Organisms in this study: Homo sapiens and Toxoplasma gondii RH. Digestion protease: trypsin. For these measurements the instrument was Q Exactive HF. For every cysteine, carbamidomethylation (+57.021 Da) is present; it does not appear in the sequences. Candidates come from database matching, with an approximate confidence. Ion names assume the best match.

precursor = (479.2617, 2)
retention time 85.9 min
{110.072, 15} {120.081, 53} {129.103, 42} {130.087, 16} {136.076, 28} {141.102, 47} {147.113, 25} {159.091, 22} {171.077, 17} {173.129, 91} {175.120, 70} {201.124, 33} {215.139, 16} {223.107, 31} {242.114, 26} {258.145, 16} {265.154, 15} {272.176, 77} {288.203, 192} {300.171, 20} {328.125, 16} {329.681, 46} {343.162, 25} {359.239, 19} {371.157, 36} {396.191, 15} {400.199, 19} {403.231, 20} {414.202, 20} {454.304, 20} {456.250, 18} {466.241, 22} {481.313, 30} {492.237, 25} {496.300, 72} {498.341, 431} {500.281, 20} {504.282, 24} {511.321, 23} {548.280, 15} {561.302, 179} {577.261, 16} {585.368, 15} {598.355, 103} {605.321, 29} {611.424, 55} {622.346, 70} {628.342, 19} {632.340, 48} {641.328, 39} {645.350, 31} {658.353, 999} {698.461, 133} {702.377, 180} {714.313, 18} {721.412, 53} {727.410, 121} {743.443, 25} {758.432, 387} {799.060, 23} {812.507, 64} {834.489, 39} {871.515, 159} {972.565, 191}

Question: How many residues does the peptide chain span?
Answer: The peptide is 8 residues long.

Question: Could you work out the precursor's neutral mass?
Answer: Mass (neutral) 956.509 Da, computed as (m/z − 1.00728) × 2.

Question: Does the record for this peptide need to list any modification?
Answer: The answer is no.

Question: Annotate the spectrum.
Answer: 175.120 [y(1) +R]; 288.203 [y(2) +L]; 403.231 [y(3) +D]; 504.282 [y(4) +T]; 561.302 [y(5) +G]; 658.353 [y(6) +P]; 329.681 [y(6)++]; 300.171 [b(2) +LW]; 641.328 [y(6)-NH3]; 272.176 [a(2)]; 371.157 [internal PGTD]; 159.091 [W immonium]

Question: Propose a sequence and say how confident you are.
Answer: LWPGTDLR
Certainty: secure
Lower-ranked matches: none in contention
Likely also present: TVTSATIVYHLAR, charge 3, m/z 477.94; its peaks: 201.124 [b(2)]; 359.239 [y(3)]; 496.300 [y(4)]; 758.432 [y(6)]; 871.515 [y(7)]; 972.565 [y(8)]